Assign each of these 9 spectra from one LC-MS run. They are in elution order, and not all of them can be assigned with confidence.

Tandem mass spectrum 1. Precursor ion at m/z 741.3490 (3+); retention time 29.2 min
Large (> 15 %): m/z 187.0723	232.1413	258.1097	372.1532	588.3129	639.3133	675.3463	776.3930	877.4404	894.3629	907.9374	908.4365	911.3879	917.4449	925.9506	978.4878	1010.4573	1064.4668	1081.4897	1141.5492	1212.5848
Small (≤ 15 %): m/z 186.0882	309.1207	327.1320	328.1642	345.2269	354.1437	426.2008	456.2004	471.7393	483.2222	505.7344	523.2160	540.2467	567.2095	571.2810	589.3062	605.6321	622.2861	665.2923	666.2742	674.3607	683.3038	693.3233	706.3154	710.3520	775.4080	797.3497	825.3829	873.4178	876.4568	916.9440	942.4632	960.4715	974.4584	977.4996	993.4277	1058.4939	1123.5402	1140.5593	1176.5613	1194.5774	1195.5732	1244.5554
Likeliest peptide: ADANPDVNNVAYTTTSNQ[Deamidated]LGR [0.65] or ADANPDVNNVAYTTTSN[Deamidated]QLGR [0.35]
Matched peaks (top candidate):
ion	m/z
y9	978.4878
y8	877.4404
y7	776.3930
y10	1141.5492
y11	1212.5848
y6	675.3463
b9	911.3879
b11	1081.4897
b4	372.1532
y5	588.3129
b10	1010.4573
y17-NH3^2+	917.4449
b11-NH3	1064.4668
b3	258.1097
internal PDVNNV	639.3133
b9-NH3	894.3629
b2	187.0723
y2	232.1413
y17^2+	925.9506
b7	683.3038
y11-NH3	1195.5732
y3	345.2269
y17-H2O^2+	916.9440
y10-H2O	1123.5402
internal PDVNN	540.2467
internal AN	186.0882
y11-H2O	1194.5774
b8	797.3497
b10-NH3	993.4277
internal NPD	327.1320
y10^2+	571.2810
b7-NH3	666.2742
internal NPDV	426.2008
b4-H2O	354.1437
b12	1244.5554
y9-H2O	960.4715
internal VNN	328.1642
b7-H2O	665.2923
b6-NH3	567.2095
y18-NH3^2+	974.4584

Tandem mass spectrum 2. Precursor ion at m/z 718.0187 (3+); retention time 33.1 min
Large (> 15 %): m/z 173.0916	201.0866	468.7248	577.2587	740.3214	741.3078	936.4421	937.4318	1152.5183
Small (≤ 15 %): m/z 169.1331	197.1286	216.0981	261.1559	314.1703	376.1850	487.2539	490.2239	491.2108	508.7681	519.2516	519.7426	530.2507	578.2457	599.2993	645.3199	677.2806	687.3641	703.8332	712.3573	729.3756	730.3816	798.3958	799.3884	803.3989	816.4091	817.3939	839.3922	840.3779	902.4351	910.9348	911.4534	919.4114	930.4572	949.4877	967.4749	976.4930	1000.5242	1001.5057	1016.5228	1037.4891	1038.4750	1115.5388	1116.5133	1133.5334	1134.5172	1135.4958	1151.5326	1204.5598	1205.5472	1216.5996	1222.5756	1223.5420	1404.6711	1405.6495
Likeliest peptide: AELN[Deamidated]TSLSLANTPVYSNN[Deamidated]NK [0.60] or AELNTSLSLAN[Deamidated]TPVYSNN[Deamidated]NK [0.25]
Matched peaks (top candidate):
ion	m/z
y8	936.4421
b2	201.0866
y6	740.3214
y8^2+	468.7248
a2	173.0916
y5	577.2587
y2	261.1559
y10-H2O	1133.5334
y7	839.3922
y10	1151.5326
y18-H2O^2+	967.4749
y11-NH3	1205.5472
y8-NH3	919.4114
b3	314.1703
y10-NH3	1134.5172
y9^2+	519.2516
b8-H2O	799.3884
y11-H2O	1204.5598
y9	1037.4891
b11	1115.5388
y3	376.1850
internal PV-CO	169.1331
b12	1216.5996
b10	1001.5057
y17-H2O^2+	910.9348
b8	817.3939
y15-NH3^2+	803.3989
y13-NH3	1405.6495
b7-H2O	712.3573
internal PV	197.1286
internal NT	216.0981
y11	1222.5756
y4	490.2239
b5	530.2507
y13-H2O	1404.6711
y18^2+	976.4930

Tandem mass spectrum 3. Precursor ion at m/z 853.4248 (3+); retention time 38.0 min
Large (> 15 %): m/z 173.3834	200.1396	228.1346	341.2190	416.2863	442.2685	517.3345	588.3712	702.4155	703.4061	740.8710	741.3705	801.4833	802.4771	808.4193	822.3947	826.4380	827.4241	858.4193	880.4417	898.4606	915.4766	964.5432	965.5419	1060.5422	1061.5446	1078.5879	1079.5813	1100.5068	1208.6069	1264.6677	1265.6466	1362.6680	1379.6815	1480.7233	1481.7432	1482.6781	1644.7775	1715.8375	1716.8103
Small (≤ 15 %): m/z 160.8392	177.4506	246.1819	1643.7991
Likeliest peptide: NLLTSESVAYTNGQ[Deamidated]N[Deamidated]YVNATGLVK [0.35] or NLLTSESVAYTN[Deamidated]GQN[Deamidated]YVNATGLVK [0.30] or NLLTSESVAYTN[Deamidated]GQ[Deamidated]NYVNATGLVK [0.30]
Matched peaks (top candidate):
ion	m/z
y8	801.4833
y7	702.4155
a2	200.1396
y10	1079.5813
b2	228.1346
y13	1379.6815
b3	341.2190
y14	1480.7233
y14^2+ 13C	741.3705
y6	588.3712
y14^2+	740.8710
y12	1265.6466
y9	964.5432
b4	442.2685
b9	915.4766
b8-H2O	826.4380
y5	517.3345
b9-NH3	898.4606
y4	416.2863
y13-NH3	1362.6680
y15^2+	822.3947
b8-NH3	827.4241
y11	1208.6069
b10-H2O	1060.5422
y21-H2O^2+	1100.5068
y15	1643.7991
y2	246.1819

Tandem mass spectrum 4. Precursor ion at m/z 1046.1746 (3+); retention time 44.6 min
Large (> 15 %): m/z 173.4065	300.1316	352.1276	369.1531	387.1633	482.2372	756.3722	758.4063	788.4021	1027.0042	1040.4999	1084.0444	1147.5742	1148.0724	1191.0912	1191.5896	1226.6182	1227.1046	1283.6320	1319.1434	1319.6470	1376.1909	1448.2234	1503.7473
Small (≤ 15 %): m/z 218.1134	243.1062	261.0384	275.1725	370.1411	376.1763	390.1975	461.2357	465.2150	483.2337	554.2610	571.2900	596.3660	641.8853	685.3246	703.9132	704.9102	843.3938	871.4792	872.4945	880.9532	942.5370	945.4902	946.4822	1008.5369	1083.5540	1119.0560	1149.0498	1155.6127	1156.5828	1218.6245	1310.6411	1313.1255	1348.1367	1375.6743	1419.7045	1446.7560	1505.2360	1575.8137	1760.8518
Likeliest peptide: [Carbamidomethyl]-ANGSIANASGALYEWAGGYAFHLPTVADAGK [0.65]
Matched peaks:
ion	m/z
y26^2+ 13C	1319.6470
y23^2+ 13C	1191.5896
y8	758.4063
y26^2+	1319.1434
y22^2+ 13C	1148.0724
y23^2+	1191.0912
y24^2+	1226.6182
y25^2+	1283.6320
b5-H2O	482.2372
y19^2+	1027.0042
b8	756.3722
b4-H2O	369.1531
b3	300.1316
b4	387.1633
precursor-NH3^3+	1040.4999
y15	1503.7473
y22^2+	1147.5742
y10	1008.5369
y14	1446.7560
b2	243.1062
y9	871.4792
y20^2+	1083.5540
y27^2+	1375.6743
y3	275.1725
b4-NH3	370.1411
y17^2+	880.9532
y21^2+	1119.0560
b9	843.3938
b7	685.3246
y11	1155.6127
y17	1760.8518
y26-NH3^2+	1310.6411
y4	390.1975
b6	571.2900
b6-NH3	554.2610
y5	461.2357

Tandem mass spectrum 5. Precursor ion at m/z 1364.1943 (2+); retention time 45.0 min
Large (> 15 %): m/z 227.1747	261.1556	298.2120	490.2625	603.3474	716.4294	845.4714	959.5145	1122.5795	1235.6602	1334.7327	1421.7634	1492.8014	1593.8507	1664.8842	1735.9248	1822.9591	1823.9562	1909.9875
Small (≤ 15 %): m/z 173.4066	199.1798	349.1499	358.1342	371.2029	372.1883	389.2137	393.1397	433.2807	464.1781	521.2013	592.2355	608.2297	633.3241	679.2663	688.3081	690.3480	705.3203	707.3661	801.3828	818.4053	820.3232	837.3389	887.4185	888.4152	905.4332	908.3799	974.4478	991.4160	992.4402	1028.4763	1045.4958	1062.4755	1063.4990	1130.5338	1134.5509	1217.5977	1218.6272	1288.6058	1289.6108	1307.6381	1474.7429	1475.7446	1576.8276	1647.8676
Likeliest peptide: LIAYNDQSSAATASVLYNQ[Deamidated]LITQNK [0.98]
Mods: deamidation on Q19
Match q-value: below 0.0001
Matched peaks:
ion	m/z
y4	490.2625
y10	1235.6602
y14	1593.8507
y9	1122.5795
y12	1421.7634
y15	1664.8842
y13	1492.8014
y8	959.5145
y5	603.3474
y17 13C	1823.9562
y11	1334.7327
y6	716.4294
y18	1909.9875
y16	1735.9248
y17	1822.9591
b3	298.2120
y7	845.4714
y2	261.1556
b2	227.1747
internal AYND	464.1781
b10	1063.4990
b10-H2O	1045.4958
b6	690.3480
y3	389.2137
b11	1134.5509
b7-NH3	801.3828
y3-NH3	372.1883
b8	905.4332
b7	818.4053
internal AYN	349.1499
a2	199.1798
y10-NH3	1218.6272
internal NDQ	358.1342
b13-NH3	1289.6108
y15-NH3	1647.8676
y14-NH3	1576.8276
y3-H2O	371.2029
internal YND	393.1397
b8-NH3	888.4152
b8-H2O	887.4185
b13-H2O	1288.6058
internal YNDQ	521.2013

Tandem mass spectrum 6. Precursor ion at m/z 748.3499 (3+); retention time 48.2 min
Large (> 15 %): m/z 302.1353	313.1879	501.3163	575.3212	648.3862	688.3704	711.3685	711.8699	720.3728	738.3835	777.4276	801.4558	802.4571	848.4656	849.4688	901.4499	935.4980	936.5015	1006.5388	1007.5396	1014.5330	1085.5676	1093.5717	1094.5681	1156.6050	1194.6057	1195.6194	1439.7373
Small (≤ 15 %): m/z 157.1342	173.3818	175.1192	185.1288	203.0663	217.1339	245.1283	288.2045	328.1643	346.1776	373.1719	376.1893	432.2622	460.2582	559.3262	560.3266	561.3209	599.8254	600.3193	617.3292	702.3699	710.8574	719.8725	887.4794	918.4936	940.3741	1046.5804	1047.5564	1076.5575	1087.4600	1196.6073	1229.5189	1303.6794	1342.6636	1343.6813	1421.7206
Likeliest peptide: SDVAMYDSAFAALYYPW[Dioxidation]IK [0.85]
Mods: dioxidation on W17
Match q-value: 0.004
Matched peaks:
ion	m/z
y4	575.3212
y6	901.4499
y5	738.3835
y7	1014.5330
y8	1085.5676
b3	302.1353
y9	1156.6050
y3-H2O	460.2582
b9	940.3741
b4	373.1719
y10	1303.6794
b12	1229.5189
b2	203.0663

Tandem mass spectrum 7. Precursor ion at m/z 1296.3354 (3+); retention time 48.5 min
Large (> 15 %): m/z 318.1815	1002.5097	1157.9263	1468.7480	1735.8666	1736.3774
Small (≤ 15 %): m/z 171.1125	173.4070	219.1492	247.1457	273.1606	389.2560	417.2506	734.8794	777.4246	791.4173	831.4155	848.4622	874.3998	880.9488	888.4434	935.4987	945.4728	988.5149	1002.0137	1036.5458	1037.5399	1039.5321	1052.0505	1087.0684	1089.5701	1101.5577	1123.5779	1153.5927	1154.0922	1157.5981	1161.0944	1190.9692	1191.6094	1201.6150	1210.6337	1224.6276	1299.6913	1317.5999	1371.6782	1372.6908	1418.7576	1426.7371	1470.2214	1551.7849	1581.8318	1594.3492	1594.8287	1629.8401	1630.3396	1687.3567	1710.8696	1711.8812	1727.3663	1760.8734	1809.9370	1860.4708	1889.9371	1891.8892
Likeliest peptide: AVFVPNASYSGPVKPSLSQ[Deamidated]FVELPFTSTSAEFNVLR [0.65] or AVFVPN[Deamidated]ASYSGPVKPSLSQFVELPFTSTSAEFNVLR [0.20]
Matched peaks (top candidate):
ion	m/z
y32^2+ 13C	1736.3774
y13	1468.7480
b3	318.1815
y32^2+	1735.8666
b4	417.2506
y14	1581.8318
y13^2+	734.8794
y32-NH3^2+	1727.3663
a4	389.2560
y30^2+	1630.3396
y15 13C	1711.8812
y10	1123.5779
y15	1710.8696
y11	1224.6276
b22^2+ 13C	1154.0922
y8	935.4987
y29^2+	1594.8287
internal VF-CO	219.1492
y9 13C	1037.5399
y7	848.4622
y9	1036.5458
b2	171.1125
y16	1809.9370
y23^2+	1299.6913
b20^2+	1039.5321
y14^2+	791.4173
y12 13C	1372.6908
y6	777.4246
b23-NH3^2+	1201.6150
internal VF	247.1457
b22^2+	1153.5927
y31^2+	1687.3567
y12	1371.6782

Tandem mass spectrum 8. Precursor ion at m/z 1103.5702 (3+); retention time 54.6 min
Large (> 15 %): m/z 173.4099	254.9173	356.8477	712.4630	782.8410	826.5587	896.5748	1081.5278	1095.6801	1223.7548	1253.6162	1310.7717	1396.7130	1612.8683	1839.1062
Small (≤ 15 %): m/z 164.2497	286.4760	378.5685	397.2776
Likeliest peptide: AMTTFSSQ[Deamidated]QVLM[Oxidation]QAGVGMLSQAQALPQ[Deamidated]LILK [0.10] or AM[Oxidation]TTFSSQQ[Deamidated]VLMQAGVGMLSQAQALPQ[Deamidated]LILK [0.10] or AM[Oxidation]TTFSSQ[Deamidated]QVLMQAGVGMLSQAQALPQ[Deamidated]LILK [0.10] or AM[Oxidation]TTFSSQQVLMQ[Deamidated]AGVGMLSQAQALPQ[Deamidated]LILK [0.10]
Matched peaks (top candidate):
ion	m/z
y6	712.4630
y12	1310.7717
y10	1095.6801

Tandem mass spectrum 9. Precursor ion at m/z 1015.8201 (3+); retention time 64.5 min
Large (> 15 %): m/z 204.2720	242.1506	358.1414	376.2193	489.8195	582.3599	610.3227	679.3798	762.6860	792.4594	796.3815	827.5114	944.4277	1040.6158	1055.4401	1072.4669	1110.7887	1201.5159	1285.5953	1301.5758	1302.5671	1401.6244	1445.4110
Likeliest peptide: GLALNLNLQYANGNTSVTQ[Deamidated]EM[Oxidation]DAYASAAK [0.65] or GLALNLNLQYAN[Deamidated]GNTSVTQEM[Oxidation]DAYASAAK [0.15]
Matched peaks (top candidate):
ion	m/z
y12	1302.5671
y10	1072.4669
y4	376.2193
y10-NH3	1055.4401
y8	796.3815
b7-NH3	679.3798
y13	1401.6244
b6	582.3599
y11	1201.5159
y6	610.3227
b8-NH3	792.4594
b3	242.1506

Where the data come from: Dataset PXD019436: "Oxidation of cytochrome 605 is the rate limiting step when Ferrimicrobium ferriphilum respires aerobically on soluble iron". The sample material stems from Ferrimicrobium acidiphilum DSM 19497. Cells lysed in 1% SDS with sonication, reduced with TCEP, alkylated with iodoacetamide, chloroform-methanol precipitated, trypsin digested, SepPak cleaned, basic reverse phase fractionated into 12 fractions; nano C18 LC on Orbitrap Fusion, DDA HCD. The sample: strain: DSM 19497; material: cells. Proteins were subjected to digestion with trypsin. Mass spectrometer: Orbitrap Fusion. Fragmentation method: HCD.